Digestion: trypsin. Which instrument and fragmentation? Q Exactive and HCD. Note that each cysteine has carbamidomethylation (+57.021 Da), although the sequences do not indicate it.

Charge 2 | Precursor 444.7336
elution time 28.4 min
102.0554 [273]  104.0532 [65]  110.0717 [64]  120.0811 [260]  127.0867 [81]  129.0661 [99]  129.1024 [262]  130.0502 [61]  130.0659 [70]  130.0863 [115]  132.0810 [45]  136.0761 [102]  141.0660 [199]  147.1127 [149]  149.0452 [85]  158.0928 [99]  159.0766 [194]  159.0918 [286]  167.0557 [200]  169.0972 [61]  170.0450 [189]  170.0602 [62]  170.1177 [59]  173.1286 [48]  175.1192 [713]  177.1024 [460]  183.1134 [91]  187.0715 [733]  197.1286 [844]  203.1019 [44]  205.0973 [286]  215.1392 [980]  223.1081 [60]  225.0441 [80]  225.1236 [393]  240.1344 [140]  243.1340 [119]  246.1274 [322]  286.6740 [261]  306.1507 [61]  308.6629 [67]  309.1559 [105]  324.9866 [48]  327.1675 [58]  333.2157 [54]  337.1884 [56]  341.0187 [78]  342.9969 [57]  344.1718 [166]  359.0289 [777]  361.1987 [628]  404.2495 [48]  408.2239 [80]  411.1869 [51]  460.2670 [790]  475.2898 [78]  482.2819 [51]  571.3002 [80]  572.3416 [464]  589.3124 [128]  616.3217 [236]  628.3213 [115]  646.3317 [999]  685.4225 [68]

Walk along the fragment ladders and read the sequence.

The neutral mass calculated from the precursor m/z 444.7336 and charge 2+ is 887.453 Da.

y series, reading in from the C-terminus, initial value water plus a proton (19.018):
y1 175.1192: +156.1014 = R
y2 361.1987: +186.0795 = W
y3 460.2670: +99.0683 = V
y4 589.3124: +129.0454 = E
y5 646.3317: +57.0193 = G
Difference between MH+ and the last y ion: 242.13 = a gap that could be E + L/I, or K + N

Sequence with mass gaps: {242.13}GEVWR.

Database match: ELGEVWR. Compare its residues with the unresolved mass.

Gap 242.13 -> EL (242.127)
Its calculated mass is 887.450 Da, and the precursor gives 887.453.

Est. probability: 99%
What each peak is: 646.3317 is y5, 215.1392 is a2, 460.2670 is y3, 187.0715 is GE internal, 175.1192 is y1, 361.1987 is y2, 225.1236 is b2-H2O, 159.0918 is immonium W, 102.0554 is a1, 159.0766 is GE-CO internal, 344.1718 is y2-NH3, 589.3124 is y4, 243.1340 is b2, 628.3213 is y5-H2O, 158.0928 is y1-NH3, 571.3002 is y4-H2O, 411.1869 is b4-H2O
Looks chimeric with: GFLPAASVK/2 at m/z 445.26, with 147.1127 is y1, 205.0973 is b2, 333.2157 is y3, 404.2495 is y4, 475.2898 is y5, 572.3416 is y6, 685.4225 is y7